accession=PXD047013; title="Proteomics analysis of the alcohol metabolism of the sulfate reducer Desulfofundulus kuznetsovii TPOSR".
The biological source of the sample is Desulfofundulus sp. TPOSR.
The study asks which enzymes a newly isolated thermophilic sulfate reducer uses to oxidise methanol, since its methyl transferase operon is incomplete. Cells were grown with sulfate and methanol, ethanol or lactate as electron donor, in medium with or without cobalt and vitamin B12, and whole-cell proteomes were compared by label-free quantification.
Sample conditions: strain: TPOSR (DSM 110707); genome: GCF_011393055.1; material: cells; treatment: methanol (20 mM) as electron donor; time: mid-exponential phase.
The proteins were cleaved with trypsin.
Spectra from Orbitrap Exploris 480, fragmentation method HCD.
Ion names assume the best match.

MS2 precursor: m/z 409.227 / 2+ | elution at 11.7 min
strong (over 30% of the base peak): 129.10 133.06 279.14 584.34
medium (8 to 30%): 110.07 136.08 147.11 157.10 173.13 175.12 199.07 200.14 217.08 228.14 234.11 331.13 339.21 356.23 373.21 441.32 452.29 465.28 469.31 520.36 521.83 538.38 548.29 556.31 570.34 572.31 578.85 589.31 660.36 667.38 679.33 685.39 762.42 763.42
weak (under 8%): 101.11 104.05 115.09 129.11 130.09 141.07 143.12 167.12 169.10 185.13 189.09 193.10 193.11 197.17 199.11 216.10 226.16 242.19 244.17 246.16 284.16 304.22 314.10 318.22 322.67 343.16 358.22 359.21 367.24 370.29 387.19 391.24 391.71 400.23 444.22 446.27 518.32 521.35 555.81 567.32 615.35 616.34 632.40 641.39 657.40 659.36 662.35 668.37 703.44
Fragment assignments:
- 133.06: y1
- 234.11: y2
- 242.19: b2
- 356.23: b3
- 469.31: b4
- 584.34: b5
- 685.39: b6
- 216.10: y2-H2O
- 217.08: y2-NH3
- 331.13: y3-H2O
- 339.21: b3-NH3
- 452.29: b4-NH3
- 226.16: b4-H2O++
- 567.32: b5-NH3
- 284.16: b5-NH3++
- 667.38: b6-H2O
- 668.37: b6-NH3
- 101.11: a1
- 441.32: a4
- 657.40: a6
- 343.16: internal NID
What it could be:
1) KINIDTN - 95%
Cleavages seen: 5 of 6
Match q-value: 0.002
Source protein: Fructose-bisphosphate aldolase, class II (SAMN02745219_02846, A0A1M6KCB1)
Position in protein: 228-234
Order not shown by the fragments: K1-I2